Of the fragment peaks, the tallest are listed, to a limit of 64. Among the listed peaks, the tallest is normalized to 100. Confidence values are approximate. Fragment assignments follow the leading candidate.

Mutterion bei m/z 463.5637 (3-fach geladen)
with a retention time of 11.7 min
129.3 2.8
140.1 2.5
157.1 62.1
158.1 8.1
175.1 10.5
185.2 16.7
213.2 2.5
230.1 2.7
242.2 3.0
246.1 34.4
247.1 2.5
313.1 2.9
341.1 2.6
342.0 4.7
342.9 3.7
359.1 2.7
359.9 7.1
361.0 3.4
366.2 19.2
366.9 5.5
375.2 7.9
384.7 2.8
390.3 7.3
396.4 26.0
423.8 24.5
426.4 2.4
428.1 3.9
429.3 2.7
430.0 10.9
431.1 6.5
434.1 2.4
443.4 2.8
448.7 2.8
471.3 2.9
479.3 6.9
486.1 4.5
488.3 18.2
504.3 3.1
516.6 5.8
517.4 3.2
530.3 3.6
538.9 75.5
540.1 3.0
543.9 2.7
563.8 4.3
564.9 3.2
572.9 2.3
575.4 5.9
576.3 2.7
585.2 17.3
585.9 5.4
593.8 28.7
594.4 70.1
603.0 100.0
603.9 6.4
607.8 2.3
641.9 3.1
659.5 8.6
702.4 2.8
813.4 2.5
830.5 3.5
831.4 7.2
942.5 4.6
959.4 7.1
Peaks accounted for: [(175.1, "y1 +R"), (246.1, "y2 +A"), (375.2, "y3 +E"), (504.3, "y4 +E"), (575.4, "y5 +A"), (366.2, "y6++ +R"), (423.8, "y7++ +D"), (488.3, "y8++ +E"), (538.9, "y9++ +T"), (603.0, "y10++ +Q"), (659.5, "y11++ +L"), (185.2, "b2 +AL"), (313.1, "b3 +Q"), (607.8, "b11++"), (593.8, "y10-H2O++"), (157.1, "a2 or y1-H2O"), (576.3, "y5 M+1")]
Call: ALQTEDRAEEAR
Conf.: secure
Could also be: none found
Modified residues: none
Formula: C55H93N19O23
Calculated mass: 1387.6692 Da
Matched intensity: 59%
Bonds covered: 11 of 11
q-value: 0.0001
Protein: Histidine kinase (KEC54_00265, A0AAX3WKV4)
Residues: 37-48
Taxon: Methylorubrum extorquens
Order taken from the database: none

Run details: The origin of the sample is Methylorubrum extorquens PA1. Experimental condition: strain: PA1; material: bacterial cells; setting: in planta (Arabidopsis thaliana phyllosphere). For digestion, trypsin was used. Note that the data were acquired on Orbitrap Fusion with HCD fragmentation. MS2 resolution: low (0.5 m/z tolerance).